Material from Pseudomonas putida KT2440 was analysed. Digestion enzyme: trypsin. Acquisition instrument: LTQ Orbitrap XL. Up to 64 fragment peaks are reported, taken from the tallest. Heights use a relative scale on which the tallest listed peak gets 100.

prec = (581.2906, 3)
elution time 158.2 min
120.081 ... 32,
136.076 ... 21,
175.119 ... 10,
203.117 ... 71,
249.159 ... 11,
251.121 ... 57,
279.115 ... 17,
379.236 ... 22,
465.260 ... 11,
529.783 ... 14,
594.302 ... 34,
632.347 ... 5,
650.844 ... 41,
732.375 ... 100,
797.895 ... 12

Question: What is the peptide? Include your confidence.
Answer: FMYLEEGDIAEIRR
Probability correct: 0.99

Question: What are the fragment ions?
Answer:
m/z 120.081: F immonium
m/z 136.076: Y immonium
m/z 175.119: y1
m/z 251.121: a2
m/z 279.115: b2
m/z 379.236: y6++
m/z 465.260: y8++
m/z 529.783: y9++
m/z 594.302: y10++
m/z 650.844: y11++
m/z 732.375: y12++
m/z 797.895: y13++

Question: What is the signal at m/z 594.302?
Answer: The ion at m/z 594.302 is y10++, corresponding to the last 10 residues (EEGDIAEIRR), charge 2+.